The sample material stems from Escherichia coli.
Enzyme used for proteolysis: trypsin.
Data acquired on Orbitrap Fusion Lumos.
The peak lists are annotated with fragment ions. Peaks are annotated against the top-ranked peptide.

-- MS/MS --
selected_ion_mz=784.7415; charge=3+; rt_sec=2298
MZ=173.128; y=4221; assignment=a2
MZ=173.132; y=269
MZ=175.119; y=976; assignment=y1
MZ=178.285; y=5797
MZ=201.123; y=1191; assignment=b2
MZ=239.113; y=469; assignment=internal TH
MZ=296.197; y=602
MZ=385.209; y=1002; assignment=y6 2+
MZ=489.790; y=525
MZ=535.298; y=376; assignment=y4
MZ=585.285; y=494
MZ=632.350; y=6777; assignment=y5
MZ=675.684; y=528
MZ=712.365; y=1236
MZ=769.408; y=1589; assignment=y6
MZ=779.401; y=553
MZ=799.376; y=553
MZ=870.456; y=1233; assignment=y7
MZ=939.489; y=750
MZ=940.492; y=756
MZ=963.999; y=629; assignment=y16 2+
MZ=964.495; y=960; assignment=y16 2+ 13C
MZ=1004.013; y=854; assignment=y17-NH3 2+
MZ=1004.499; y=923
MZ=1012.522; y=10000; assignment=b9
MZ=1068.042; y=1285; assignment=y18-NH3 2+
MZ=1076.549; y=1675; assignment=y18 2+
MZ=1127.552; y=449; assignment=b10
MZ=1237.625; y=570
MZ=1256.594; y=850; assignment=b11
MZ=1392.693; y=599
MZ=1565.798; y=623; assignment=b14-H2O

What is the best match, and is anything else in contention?
1) SIQPAMLRDDEILTHPVFNR (0.99)

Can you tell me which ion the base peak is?
At m/z 1012.522 the ion is b9, which denotes the first 9 residues (SIQPAMLRD), charge 1+.

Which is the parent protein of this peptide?
Glycine dehydrogenase (decarboxylating) (gcvP, Q8XD33), residues 462 to 481.

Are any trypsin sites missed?
1 found, after R8.

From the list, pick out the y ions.
y1, y4, y5, y6, y7, y16 and y18.